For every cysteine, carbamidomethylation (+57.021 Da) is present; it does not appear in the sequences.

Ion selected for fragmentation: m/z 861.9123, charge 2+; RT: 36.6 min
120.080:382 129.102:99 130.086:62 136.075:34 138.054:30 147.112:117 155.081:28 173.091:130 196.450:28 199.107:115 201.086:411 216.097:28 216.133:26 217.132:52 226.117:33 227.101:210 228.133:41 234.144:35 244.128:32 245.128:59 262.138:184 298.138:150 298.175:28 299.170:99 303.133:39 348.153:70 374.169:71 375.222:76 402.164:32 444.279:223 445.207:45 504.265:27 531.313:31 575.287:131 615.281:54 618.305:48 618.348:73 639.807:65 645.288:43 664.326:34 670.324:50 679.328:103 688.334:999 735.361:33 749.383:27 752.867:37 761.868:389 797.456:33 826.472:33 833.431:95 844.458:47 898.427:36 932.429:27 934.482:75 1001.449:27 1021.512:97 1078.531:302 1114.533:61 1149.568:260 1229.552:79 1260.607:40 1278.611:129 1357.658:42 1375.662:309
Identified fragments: 147.112 y1 +K, 262.138 y2 +D, 375.222 y3 +L, 504.265 y4 +E, 618.305 y5 +N, 833.431 y7 +SK, 934.482 y8 +T, 1021.512 y9 +S, 1078.531 y10 +G, 1149.568 y11 +A, 575.287 y11²⁺, 1278.611 y12 +E, 639.807 y12²⁺, 1375.662 y13 +P, 688.334 y13²⁺, 761.868 y14²⁺ +F, 201.086 b2 +AE, 348.153 b3 +F, 445.207 b4 +P, 645.288 b6 +EA, 129.102 y1-H2O, 130.086 y1-NH3, 244.128 y2-H2O, 1260.607 y12-H2O, 1357.658 y13-H2O, 679.328 y13-H2O²⁺, 752.867 y14-H2O²⁺, 173.091 a2, 199.107 int. PE-CO, 216.097 int. AGS, 216.133 int. SK, 217.132 int. FP-CO, 227.101 int. PE, 245.128 int. FP, 298.138 int. PEA, 374.169 int. EFP, 120.080 imm(F)
Peptide: AEFPEAGSTSKNELDK
Est. probability: 0.99
Not ruled out: n/a
Elemental formula: C73H115N19O29; Calculated monoisotopic mass: 1721.8108 Da; Precursor error: -0.4 ppm; Backbone bonds with an ion: 13 of 15; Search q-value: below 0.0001; Precursor neutral mass: 1721.810 Da; Residues whose order the peaks leave open: A1-E2, S10-K11

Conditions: The material is from Sparus aurata. Recorded for this sample: material: skin mucus; treatment: hypoxia. Cleavage enzyme: trypsin. Tandem mass spectra were obtained on Q Exactive.